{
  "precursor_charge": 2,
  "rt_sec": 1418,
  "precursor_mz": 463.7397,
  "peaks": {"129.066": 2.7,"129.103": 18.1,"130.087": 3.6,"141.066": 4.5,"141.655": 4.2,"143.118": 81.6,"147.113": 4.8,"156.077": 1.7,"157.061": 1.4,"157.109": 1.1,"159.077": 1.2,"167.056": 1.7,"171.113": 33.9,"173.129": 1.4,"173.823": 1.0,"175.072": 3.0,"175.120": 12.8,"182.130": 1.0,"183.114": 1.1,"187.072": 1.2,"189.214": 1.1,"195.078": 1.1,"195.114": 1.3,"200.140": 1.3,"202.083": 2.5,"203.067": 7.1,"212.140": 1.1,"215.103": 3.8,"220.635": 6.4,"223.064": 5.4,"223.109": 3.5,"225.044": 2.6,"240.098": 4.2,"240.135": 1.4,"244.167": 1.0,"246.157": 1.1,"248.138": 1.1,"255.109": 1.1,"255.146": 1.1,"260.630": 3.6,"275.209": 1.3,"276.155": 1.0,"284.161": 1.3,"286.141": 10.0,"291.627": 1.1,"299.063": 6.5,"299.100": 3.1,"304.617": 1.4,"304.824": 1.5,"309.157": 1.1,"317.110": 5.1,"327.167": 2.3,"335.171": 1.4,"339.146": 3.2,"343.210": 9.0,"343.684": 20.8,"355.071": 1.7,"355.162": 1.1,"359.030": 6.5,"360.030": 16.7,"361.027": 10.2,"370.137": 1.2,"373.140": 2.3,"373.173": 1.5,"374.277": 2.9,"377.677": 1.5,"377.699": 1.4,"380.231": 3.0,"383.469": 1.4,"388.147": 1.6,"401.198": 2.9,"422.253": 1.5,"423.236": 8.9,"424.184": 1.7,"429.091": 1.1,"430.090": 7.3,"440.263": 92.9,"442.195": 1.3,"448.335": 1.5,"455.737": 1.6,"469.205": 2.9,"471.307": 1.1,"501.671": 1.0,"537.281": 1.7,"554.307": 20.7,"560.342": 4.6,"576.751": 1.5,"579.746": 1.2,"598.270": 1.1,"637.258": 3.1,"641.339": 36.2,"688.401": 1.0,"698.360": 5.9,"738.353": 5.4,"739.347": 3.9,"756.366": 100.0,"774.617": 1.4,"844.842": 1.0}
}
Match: AVDSNPPAR
Posterior probability: 99%
Could also be: none
Elemental formula: C38H63N13O14 | Calculated monoisotopic mass: 925.4617 Da | Precursor error: +3.3 ppm | Bond coverage: 7 of 8 | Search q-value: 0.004 | Neutral mass: 925.465 Da | Cleavage: one end was not made by the enzyme
Peak labels: 143.118 = a2, 157.109 = y1-H2O, 171.113 = b2, 175.072 = int. DS-CO, 175.120 = y1, 195.114 = int. PP, 202.083 = int. SN, 203.067 = int. DS, 215.103 = int. VD, 220.635 = y4^2+, 246.157 = y2, 286.141 = b3, 299.100 = int. DSN-H2O, 309.157 = int. NPP, 317.110 = int. DSN, 343.210 = y3, 355.162 = b4-H2O, 373.173 = b4, 422.253 = y4-H2O, 423.236 = y4-NH3, 440.263 = y4, 469.205 = b5-H2O, 537.281 = y5-NH3, 554.307 = y5, 641.339 = y6, 738.353 = y7-H2O, 756.366 = y7

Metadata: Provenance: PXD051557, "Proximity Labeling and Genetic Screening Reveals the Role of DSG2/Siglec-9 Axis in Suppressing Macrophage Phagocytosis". Sample from Homo sapiens. Experimental condition: strain: A375 melanoma cell line; material: cells; extract: streptavidin enrichment of biotinylated proteins. The digesting enzyme was trypsin. The instrument was Q Exactive, and the fragmentation method was HCD.